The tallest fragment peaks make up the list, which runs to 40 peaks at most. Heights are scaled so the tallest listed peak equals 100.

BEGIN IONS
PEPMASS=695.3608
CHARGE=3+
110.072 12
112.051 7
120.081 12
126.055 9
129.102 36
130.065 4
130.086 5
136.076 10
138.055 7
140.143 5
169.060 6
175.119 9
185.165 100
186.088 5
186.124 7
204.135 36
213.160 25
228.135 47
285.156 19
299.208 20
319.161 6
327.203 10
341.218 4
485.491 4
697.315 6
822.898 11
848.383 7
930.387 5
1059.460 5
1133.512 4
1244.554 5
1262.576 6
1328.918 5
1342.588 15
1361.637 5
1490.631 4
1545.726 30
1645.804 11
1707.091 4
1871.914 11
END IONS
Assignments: 204.135: y2 +GK; 319.161: y3 +N[+0.9840]; 848.383: y8; 1133.512: y11 +AVD; 1545.726: y15; 822.898: y16++ +V; 1871.914: y19 +GGL; 213.160: b2 +LV; 327.203: b4 +GG; 129.102: y1-H2O; 130.086: y1-NH3; 186.124: y2-H2O; 1244.554: y12-NH3; 185.165: a2; 299.208: a4; 186.088: internal GQ; 228.135: internal QV; 285.156: internal VGQ
Peptide: LVGGLVGQVQAVDRDSGNN[+0.9840]GK 0.90
PTMs: deamidation on N19 | Explained intensity: 71% | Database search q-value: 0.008 | Species: Exaiptasia diaphana

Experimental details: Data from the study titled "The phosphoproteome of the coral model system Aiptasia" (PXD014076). Sampled organism(s): Exaiptasia diaphana. Proteins were digested with trypsin. Charge deconvolution was applied to those fragments whose charge was readable.